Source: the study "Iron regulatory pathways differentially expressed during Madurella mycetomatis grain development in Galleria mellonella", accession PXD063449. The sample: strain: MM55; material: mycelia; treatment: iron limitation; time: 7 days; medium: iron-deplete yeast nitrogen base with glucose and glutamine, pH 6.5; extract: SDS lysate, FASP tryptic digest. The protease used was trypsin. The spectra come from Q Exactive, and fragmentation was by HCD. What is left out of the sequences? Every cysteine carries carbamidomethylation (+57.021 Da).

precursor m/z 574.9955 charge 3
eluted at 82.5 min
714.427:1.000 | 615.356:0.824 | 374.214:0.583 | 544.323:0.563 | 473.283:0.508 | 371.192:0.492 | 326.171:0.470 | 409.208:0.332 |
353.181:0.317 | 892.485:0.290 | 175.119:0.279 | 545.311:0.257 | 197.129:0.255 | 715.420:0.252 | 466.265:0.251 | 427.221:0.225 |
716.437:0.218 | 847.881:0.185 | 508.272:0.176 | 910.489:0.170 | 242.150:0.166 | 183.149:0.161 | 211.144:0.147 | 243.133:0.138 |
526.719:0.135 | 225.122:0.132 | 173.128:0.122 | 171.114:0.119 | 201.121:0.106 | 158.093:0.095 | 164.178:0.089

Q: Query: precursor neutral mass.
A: Result 1721.965 Da; calc: (m/z − 1.00728) × 3.

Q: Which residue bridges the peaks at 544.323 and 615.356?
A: The interval measures 71.033 and matches alanine (A), residue mass 71.037.

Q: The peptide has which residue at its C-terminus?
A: Arginine (R).

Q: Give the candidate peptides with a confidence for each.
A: QLEIPLDTVVAAVGAAR
Match confidence: 99%

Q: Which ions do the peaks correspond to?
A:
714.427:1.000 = y8 | 615.356:0.824 = y7 | 374.214:0.583 = y4 | 544.323:0.563 = y6 | 473.283:0.508 = y5 | 371.192:0.492 = b3 | 326.171:0.470 = internal-PLD | 409.208:0.332 = unassigned |
353.181:0.317 = b3-H2O | 892.485:0.290 = b8-H2O | 175.119:0.279 = y1 | 545.311:0.257 = unassigned | 197.129:0.255 = unassigned | 715.420:0.252 = unassigned | 466.265:0.251 = b4-H2O | 427.221:0.225 = internal-PLDT |
716.437:0.218 = unassigned | 847.881:0.185 = unassigned | 508.272:0.176 = unassigned | 910.489:0.170 = b8 | 242.150:0.166 = b2 | 183.149:0.161 = internal-IP-CO | 211.144:0.147 = internal-IP | 243.133:0.138 = internal-LE |
526.719:0.135 = unassigned | 225.122:0.132 = b2-NH3 | 173.128:0.122 = internal-TV-CO | 171.114:0.119 = internal-VA | 201.121:0.106 = internal-TV | 158.093:0.095 = y1-NH3 | 164.178:0.089 = unassigned

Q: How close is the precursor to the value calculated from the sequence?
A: -1.7 ppm, based on a calculated m/z of 574.9965.

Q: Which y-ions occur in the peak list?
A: y1, y4, y5, y6, y7 and y8.

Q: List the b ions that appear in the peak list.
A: b2, b3 and b8.